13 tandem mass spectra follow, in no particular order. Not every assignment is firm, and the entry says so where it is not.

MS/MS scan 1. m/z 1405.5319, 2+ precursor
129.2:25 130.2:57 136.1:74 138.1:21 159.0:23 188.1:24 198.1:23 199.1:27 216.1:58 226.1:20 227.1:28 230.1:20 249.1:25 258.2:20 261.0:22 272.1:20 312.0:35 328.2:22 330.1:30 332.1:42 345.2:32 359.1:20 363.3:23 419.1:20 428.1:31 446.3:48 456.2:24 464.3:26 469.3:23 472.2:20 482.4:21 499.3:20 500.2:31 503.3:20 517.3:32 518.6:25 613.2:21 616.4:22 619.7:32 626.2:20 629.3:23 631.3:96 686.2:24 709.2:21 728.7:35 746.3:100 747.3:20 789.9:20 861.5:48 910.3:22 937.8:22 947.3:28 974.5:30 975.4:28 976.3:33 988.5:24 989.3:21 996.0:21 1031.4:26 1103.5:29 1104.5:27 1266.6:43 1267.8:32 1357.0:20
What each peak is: no ion series assigned
Possible identities: none found
Precursor neutral mass: 2809.049 Da

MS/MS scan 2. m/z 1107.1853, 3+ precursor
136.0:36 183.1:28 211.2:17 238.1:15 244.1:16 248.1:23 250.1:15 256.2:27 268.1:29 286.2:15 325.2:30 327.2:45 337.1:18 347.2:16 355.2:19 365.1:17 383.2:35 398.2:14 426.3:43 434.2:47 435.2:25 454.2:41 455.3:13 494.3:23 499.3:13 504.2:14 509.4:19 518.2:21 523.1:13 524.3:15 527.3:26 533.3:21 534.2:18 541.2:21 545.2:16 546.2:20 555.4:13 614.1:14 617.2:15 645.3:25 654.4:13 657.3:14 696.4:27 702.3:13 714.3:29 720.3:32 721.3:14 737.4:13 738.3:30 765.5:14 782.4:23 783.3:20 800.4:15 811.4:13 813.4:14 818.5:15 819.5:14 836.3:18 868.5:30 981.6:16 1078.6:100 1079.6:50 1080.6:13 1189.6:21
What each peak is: no ion series assigned
Possible identities: no reliable match
Precursor neutral mass: 3318.534 Da

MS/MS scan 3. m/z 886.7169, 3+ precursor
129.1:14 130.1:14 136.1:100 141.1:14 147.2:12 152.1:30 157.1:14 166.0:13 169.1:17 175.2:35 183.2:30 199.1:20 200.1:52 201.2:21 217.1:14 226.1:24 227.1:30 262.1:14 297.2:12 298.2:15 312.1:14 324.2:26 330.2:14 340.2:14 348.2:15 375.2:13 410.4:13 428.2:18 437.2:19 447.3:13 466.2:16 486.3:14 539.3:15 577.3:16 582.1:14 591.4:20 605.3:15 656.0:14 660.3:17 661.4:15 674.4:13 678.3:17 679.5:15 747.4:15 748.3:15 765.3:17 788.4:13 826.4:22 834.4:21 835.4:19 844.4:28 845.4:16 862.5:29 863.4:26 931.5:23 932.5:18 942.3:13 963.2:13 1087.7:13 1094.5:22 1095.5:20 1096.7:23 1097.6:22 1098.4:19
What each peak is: no ion series assigned
Possible identities: unidentified
Precursor neutral mass: 2657.129 Da

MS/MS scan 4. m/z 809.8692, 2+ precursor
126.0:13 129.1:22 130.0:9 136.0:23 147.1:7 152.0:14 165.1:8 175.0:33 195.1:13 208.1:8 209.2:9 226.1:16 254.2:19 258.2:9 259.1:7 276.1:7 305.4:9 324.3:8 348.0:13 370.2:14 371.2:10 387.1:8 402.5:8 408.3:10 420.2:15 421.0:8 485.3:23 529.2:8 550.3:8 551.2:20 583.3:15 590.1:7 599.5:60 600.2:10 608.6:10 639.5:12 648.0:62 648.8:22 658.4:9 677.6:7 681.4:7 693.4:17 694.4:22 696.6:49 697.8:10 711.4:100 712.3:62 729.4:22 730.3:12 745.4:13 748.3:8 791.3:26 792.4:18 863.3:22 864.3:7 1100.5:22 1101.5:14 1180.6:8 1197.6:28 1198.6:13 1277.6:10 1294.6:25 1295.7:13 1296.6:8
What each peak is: no ion series assigned
Possible identities: none found
Precursor neutral mass: 1617.724 Da

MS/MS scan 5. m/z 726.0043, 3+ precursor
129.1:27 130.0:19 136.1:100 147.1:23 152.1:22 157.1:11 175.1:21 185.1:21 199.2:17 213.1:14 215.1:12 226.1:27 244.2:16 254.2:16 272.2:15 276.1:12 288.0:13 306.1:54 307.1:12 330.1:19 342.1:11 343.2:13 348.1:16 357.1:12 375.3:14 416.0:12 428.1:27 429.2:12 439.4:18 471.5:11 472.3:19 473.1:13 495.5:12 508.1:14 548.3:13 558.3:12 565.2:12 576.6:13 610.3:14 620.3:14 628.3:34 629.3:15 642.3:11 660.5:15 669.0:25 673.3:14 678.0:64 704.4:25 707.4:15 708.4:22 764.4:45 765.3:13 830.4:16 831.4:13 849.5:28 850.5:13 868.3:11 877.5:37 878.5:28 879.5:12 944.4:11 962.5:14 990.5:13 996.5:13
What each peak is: 147.1 [y1]; 276.1 [y2]; 375.3 [y3]; 704.4 [y6]; 254.2 [b2]; 707.4 [b7]; 764.4 [b8]; 877.5 [b9]; 439.4 [b9++]; 990.5 [b10]; 830.4 [y8-H3PO4]; 226.1 [a2]; 129.1 [a1 or y1-H2O]; 765.3 [b8 isotope]
Possible identities:
#1 RPGPSPDGLLEEGS(ph)PTMVEK | probable
Modified residues: phosphorylation on S14
Elemental formula: C89H147N24O35PS
Error: -0.4 ppm
Backbone bonds with an ion: 9 of 19
Species: Mus musculus
Precursor neutral mass: 2174.991 Da

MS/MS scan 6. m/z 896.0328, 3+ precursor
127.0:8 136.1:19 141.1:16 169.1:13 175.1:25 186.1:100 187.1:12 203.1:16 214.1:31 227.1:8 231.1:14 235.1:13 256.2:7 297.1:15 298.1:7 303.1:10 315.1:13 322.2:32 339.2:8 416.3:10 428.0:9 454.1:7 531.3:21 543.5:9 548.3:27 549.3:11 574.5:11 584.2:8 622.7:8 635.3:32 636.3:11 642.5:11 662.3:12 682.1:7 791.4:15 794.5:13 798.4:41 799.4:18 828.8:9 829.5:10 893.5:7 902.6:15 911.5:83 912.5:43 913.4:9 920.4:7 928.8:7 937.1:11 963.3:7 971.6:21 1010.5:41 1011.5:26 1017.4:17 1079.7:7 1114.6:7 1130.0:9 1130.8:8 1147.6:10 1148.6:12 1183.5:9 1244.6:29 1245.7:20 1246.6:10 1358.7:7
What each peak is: 175.1 [y1]; 322.2 [y2]; 548.3 [y4]; 635.3 [y5]; 798.4 [y6]; 911.5 [y7]; 1010.5 [y8]; 1147.6 [y9]; 574.5 [y9++]; 1244.6 [y10]; 1358.7 [y11]; 794.5 [y14++]; 791.4 [y20+++]; 214.1 [b2]; 315.1 [b3]; 531.3 [b5]; 893.5 [y7-H2O]; 828.8 [y15-H3PO4++]; 902.6 [y16-H3PO4++]; 297.1 [b3-H2O]; 1017.4 [b18-H2O++]; 186.1 [a2]; 416.3 [a4]; 136.1 [imm. Y]; 549.3 [y4 isotope]; 636.3 [y5 isotope]; 799.4 [y6 isotope]; 912.5 [y7 isotope]; 1011.5 [y8 isotope]; 1245.7 [y10 isotope]
Possible identities:
#1 NVTESS(ph)SFS(ph)GGDNPHVLYSPEFR | unlikely
#2 NVTES(ph)SSFS(ph)GGDNPHVLYSPEFR | unlikely
#3 NVTESSS(ph)FS(ph)GGDNPHVLYSPEFR | unlikely
The site of the modification is ambiguous.
Species: Mus musculus
Precursor neutral mass: 2685.077 Da

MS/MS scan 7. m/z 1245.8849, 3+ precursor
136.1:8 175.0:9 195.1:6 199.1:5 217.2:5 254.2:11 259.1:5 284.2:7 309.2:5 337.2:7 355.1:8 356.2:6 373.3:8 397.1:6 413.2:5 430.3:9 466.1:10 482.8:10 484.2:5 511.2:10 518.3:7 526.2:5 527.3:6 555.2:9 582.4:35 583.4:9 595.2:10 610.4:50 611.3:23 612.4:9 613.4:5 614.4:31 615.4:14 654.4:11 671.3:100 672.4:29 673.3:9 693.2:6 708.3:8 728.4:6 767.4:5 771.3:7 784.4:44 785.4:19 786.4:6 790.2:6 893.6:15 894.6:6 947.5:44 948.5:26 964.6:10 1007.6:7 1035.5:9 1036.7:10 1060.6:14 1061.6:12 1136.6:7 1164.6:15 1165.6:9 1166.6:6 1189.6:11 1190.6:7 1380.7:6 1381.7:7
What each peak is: 175.0 [y1]; 373.3 [y3]; 430.3 [y4]; 614.4 [y6]; 671.3 [y7]; 784.4 [y8]; 947.5 [y9]; 1060.6 [y10]; 1189.6 [y11]; 595.2 [y11++]; 254.2 [b2]; 511.2 [b5]; 610.4 [b6]; 893.6 [b9]; 964.6 [b10]; 482.8 [b10++]; 1035.5 [b11]; 518.3 [b11++]; 1164.6 [b12]; 1380.7 [b14]; 355.1 [y3-H2O]; 413.2 [y4-NH3]; 654.4 [y7-NH3]; 767.4 [y8-NH3]; 582.4 [a6]; 1007.6 [a11]; 136.1 [imm. Y]; 611.3 [b6 isotope]; 615.4 [y6 isotope]; 672.4 [y7 isotope]; 785.4 [y8 isotope]; 894.6 [b9 isotope]; 948.5 [y9 isotope]; 1165.6 [b12 isotope]; 1190.6 [y11 isotope]
Possible identities:
#1 RPGTVVPGEAAETDS(ph)ELSASSS(ph)EEELYLGPSGPTR | unlikely
#2 RPGTVVPGEAAETDSELS(ph)ASSS(ph)EEELYLGPSGPTR | unlikely
#3 RPGTVVPGEAAETDSELSAS(ph)SS(ph)EEELYLGPSGPTR | unlikely
#4 RPGTVVPGEAAETDSELSASS(ph)S(ph)EEELYLGPSGPTR | unlikely
The site of the modification is ambiguous.
Precursor neutral mass: 3734.633 Da

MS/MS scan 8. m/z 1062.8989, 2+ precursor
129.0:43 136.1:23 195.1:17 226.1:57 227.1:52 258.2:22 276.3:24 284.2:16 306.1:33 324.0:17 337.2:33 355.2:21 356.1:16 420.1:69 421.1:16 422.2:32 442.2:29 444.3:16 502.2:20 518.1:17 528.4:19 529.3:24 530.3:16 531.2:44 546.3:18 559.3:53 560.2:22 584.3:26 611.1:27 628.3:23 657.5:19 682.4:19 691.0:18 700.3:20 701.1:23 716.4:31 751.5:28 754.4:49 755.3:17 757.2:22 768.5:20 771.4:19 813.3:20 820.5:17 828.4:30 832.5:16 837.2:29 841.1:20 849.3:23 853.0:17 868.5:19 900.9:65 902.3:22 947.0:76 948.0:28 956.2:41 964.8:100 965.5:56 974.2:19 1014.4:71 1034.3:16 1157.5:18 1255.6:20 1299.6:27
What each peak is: 276.3 [y2]; 502.2 [y4]; 559.3 [y5]; 226.1 [b2]; 355.2 [b3]; 442.2 [b4]; 529.3 [b5]; 657.5 [b6]; 129.0 [y1-H2O]; 258.2 [y2-H2O]; 628.3 [y6-H3PO4]; 757.2 [y7-H3PO4]; 1255.6 [y11-H3PO4]; 337.2 [b3-H2O]; 754.4 [b7-H2O]; 560.2 [y5 isotope]
Possible identities:
#1 KPESSKDS(ph)SEDES(ph)GPEEK | likely
#2 KPESSKDSS(ph)EDES(ph)GPEEK | unlikely
The site of the modification is ambiguous.
Species: Mus musculus
Precursor neutral mass: 2123.783 Da

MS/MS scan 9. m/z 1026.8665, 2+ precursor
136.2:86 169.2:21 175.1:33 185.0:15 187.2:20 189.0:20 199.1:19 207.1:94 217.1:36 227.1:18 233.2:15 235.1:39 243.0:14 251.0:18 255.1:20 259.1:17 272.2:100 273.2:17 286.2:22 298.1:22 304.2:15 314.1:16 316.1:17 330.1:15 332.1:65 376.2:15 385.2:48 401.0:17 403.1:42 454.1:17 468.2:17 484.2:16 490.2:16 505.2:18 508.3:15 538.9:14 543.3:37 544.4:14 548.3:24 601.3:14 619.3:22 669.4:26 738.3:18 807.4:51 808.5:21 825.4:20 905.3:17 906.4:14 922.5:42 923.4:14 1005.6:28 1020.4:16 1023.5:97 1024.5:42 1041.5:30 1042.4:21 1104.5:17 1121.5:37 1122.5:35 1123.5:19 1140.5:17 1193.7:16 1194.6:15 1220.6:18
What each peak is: 175.1 [y1]; 272.2 [y2]; 385.2 [y3]; 543.3 [y5]; 235.1 [b2]; 669.4 [y7-H3PO4]; 217.1 [b2-H2O]; 304.2 [b3-H2O]; 548.3 [b5-H2O]; 619.3 [b6-H2O]; 207.1 [a2]; 544.4 [y5 isotope]
Possible identities:
#1 SFSEDAVT(ph)DS(ph)SGS(ph)GTLPR | unlikely
#2 SFSEDAVT(ph)DSS(ph)GS(ph)GTLPR | unlikely
#3 SFS(ph)EDAVTDS(ph)SGS(ph)GTLPR | unlikely
#4 SFS(ph)EDAVTDSS(ph)GS(ph)GTLPR | unlikely
The site of the modification is ambiguous.
Precursor neutral mass: 2051.718 Da

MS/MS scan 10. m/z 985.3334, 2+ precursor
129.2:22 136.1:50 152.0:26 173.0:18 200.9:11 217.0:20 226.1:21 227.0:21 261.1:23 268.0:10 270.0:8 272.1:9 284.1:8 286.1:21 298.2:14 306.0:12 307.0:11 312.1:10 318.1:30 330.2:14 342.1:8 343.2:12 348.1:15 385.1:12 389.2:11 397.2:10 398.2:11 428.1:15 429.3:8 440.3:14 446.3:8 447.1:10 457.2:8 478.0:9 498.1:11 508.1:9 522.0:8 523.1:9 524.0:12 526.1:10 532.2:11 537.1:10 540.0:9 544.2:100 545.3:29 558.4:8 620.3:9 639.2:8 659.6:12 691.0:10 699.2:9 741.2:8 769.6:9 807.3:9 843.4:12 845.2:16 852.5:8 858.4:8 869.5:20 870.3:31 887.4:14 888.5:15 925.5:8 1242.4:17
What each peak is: 261.1 [y2]; 318.1 [y3]; 447.1 [y4]; 544.2 [y5]; 845.2 [y8]; 200.9 [b2]; 532.2 [b5]; 699.2 [b6]; 526.1 [y5-H2O]; 298.2 [b3-H2O]; 385.1 [b4-H2O]; 173.0 [a2]; 545.3 [y5 isotope]
Possible identities:
#1 VTDSES(ph)GDSS(ph)GEDPEGNK | unlikely
#2 VTDSES(ph)GDS(ph)SGEDPEGNK | unlikely
#3 VTDSESGDS(ph)S(ph)GEDPEGNK | unlikely
#4 VTDS(ph)ESGDSS(ph)GEDPEGNK | unlikely
The site of the modification is ambiguous.
Species: Mus musculus
Precursor neutral mass: 1968.652 Da

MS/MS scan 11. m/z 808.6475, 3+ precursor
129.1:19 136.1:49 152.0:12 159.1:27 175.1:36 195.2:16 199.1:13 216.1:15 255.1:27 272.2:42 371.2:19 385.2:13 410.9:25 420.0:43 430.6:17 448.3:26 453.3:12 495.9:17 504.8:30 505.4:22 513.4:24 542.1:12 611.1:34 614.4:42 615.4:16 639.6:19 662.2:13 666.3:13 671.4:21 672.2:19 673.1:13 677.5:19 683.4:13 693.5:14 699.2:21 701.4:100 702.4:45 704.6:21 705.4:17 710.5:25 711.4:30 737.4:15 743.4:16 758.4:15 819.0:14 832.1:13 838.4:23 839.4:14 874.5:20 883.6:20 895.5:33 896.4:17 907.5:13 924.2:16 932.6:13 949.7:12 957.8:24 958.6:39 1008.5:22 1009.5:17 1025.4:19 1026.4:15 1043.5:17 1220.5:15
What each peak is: 175.1 [y1]; 272.2 [y2]; 385.2 [y3]; 513.4 [y4]; 614.4 [y5]; 701.4 [y6]; 838.4 [y7]; 420.0 [y7++]; 895.5 [y8]; 448.3 [y8++]; 1008.5 [y9]; 504.8 [y9++]; 1220.5 [y11]; 611.1 [y11++]; 216.1 [b2]; 255.1 [y2-NH3]; 683.4 [y6-H2O]; 199.1 [b2-NH3]; 907.5 [b16-H3PO4++]; 615.4 [y5 isotope]; 702.4 [y6 isotope]; 839.4 [y7 isotope]; 896.4 [y8 isotope]; 1009.5 [y9 isotope]
Possible identities:
#1 TNSS(ph)DS(ph)ERS(ph)PDLGHSTQIPR | possible
#2 TNS(ph)SDS(ph)ERS(ph)PDLGHSTQIPR | unlikely
#3 TNS(ph)S(ph)DSERS(ph)PDLGHSTQIPR | unlikely
The site of the modification is ambiguous.
Species: Mus musculus
Precursor neutral mass: 2422.921 Da

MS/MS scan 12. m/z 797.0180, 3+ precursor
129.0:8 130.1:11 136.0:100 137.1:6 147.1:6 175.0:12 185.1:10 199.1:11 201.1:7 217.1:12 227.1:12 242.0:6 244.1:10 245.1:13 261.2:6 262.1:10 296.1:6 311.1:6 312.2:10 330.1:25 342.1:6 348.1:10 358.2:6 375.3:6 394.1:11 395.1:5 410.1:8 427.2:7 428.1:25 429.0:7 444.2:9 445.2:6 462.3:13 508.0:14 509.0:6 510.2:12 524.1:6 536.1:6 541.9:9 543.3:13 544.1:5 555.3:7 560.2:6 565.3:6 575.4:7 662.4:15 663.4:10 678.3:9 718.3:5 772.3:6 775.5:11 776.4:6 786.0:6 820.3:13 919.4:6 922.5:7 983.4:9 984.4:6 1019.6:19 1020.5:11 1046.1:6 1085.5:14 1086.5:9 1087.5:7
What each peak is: 147.1 [y1]; 262.1 [y2]; 375.3 [y3]; 462.3 [y4]; 575.4 [y5]; 662.4 [y6]; 775.5 [y7]; 922.5 [y8]; 1019.6 [y9]; 510.2 [y9++]; 129.0 [y1-H2O]; 130.1 [y1-NH3]; 244.1 [y2-H2O]; 245.1 [y2-NH3]; 358.2 [y3-NH3]; 185.1 [b2-H3PO4]; 242.0 [b3-H3PO4]; 555.3 [b6-H3PO4]; 312.2 [a3]; 820.3 [y14++ or y15-H3PO4++]; 776.4 [y7 isotope]; 1020.5 [y9 isotope]
Possible identities:
#1 DS(ph)GPESPGRT(ph)PEPFLSLSLDK | likely
#2 DSGPES(ph)PGRT(ph)PEPFLSLSLDK | unlikely
The site of the modification is ambiguous.
Species: Mus musculus
Precursor neutral mass: 2388.032 Da

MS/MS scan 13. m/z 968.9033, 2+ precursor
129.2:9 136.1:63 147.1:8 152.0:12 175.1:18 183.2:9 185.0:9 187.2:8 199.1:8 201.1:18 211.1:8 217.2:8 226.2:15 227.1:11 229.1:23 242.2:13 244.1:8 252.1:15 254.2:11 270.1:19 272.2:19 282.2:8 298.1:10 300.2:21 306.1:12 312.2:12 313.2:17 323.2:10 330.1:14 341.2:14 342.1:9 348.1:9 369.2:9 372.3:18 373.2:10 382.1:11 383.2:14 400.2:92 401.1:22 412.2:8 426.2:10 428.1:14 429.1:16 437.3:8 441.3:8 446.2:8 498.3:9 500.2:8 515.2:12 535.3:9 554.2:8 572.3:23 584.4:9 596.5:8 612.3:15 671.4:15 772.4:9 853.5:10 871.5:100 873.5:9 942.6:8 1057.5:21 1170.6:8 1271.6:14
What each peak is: 175.1 [y1]; 400.2 [y3]; 515.2 [y4]; 772.4 [y7]; 873.5 [y8]; 437.3 [y8++]; 382.1 [y3-H2O]; 383.2 [y3-NH3]; 498.3 [y4-NH3]; 942.6 [y9-H3PO4]; 1057.5 [y10-H3PO4]; 1170.6 [y11-H3PO4]; 1271.6 [y12-H3PO4]; 270.1 [b3-H3PO4]; 341.2 [b4-H3PO4]; 401.1 [y3 isotope]
Possible identities:
#1 SS(ph)LAETLDS(ph)TGSLDPQR | possible
#2 S(ph)SLAETLDS(ph)TGSLDPQR | possible
The site of the modification is ambiguous.
Species: Mus musculus
Precursor neutral mass: 1935.792 Da

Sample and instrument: Sample organism: Mus musculus. Instrument used: Orbitrap Fusion Lumos. Fragments were measured at unit resolution, so match them within 0.5 m/z.